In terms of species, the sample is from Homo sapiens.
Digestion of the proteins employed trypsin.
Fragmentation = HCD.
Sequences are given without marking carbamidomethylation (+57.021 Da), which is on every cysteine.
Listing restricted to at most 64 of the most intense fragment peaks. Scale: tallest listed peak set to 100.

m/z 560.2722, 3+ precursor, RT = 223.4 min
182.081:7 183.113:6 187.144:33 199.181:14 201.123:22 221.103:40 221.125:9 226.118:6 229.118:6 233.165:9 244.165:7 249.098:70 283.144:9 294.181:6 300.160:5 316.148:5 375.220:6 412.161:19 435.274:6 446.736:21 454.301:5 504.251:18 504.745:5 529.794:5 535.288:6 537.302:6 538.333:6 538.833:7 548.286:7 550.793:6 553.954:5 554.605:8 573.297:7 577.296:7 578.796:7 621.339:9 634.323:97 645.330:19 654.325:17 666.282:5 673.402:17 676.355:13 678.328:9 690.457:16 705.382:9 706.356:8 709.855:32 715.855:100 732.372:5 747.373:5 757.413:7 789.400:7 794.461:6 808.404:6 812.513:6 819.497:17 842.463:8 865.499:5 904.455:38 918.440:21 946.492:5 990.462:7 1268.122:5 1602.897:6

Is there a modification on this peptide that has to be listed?
Yes - cyclisation to pyroglutamate on the N-terminus.

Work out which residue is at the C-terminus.
It is arginine (R).

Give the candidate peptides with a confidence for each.
  (pyro)-QHYFIDRDGEIFR: very high

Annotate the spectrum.
715.855 -> y11 2+ | 634.323 -> y10 2+ | 249.098 -> b2 | 221.103 -> a2 | 201.123 -> internal ID-CO | 446.736 -> y7 2+ | 412.161 -> b3 | 504.251 -> y8 2+ | 621.339 -> y5 | 554.605 -> precursor-NH3 3+ | 990.462 -> y8-NH3 | 435.274 -> y3 | 229.118 -> internal ID

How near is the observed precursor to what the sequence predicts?
Calculation gives m/z 560.2706, hence an error of +2.9 ppm.

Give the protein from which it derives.
BTB/POZ domain-containing protein KCTD15 (KCTD15, Q96SI1), residues 99 to 111.

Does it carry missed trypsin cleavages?
Missed cleavage count: 1; located after R7.